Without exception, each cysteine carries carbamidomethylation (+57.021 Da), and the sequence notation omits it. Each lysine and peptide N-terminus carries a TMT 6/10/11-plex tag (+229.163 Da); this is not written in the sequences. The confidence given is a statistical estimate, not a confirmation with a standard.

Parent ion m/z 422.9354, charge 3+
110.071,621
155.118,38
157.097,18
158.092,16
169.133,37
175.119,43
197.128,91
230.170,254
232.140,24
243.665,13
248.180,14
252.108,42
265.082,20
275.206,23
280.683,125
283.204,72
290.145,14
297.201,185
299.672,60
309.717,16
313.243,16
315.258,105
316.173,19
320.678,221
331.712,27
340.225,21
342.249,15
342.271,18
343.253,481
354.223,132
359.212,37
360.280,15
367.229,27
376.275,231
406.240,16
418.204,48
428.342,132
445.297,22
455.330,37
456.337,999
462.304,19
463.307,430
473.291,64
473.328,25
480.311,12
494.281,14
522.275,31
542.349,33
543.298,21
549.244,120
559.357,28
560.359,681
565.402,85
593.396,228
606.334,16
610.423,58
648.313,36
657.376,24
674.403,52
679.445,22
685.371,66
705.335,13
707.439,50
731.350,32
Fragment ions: 376.275: y1 | 463.307: y2 | 560.359: y3 | 280.683: y3(2+) | 674.403: y4 | 343.253: b1 | 456.337: b2 | 593.396: b3 | 297.201: b3(2+) | 707.439: b4 | 354.223: b4(2+) | 445.297: y2-18 | 542.349: y3-18 | 657.376: y4-17 | 315.258: a1 | 428.342: a2 | 565.402: a3 | 679.445: a4 | 252.108: int. HN | 110.071: immonium H | 230.170: tag ion
Call: LIHNPSK
How sure: more likely than not, 75%
Next best: LLHNPSK [less likely, 25%]
Precursor neutral mass: 1265.784 Da

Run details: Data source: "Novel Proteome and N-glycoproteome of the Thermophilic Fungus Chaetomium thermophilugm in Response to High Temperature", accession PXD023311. The biological source of the sample is Thermochaetoides thermophila. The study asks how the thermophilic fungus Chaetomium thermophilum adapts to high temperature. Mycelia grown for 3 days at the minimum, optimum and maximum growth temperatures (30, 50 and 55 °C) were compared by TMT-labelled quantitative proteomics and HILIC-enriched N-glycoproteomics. Conditions of this sample: strain: CGMCC 3.17990; material: mycelium; medium: CCM medium; time: 3 days growth; temperature: 30, 50 and 55 °C mixed in one TMT set; fraction: 4. The digestion used trypsin. The mass spectrometer used was Q Exactive Plus, with HCD as the fragmentation method.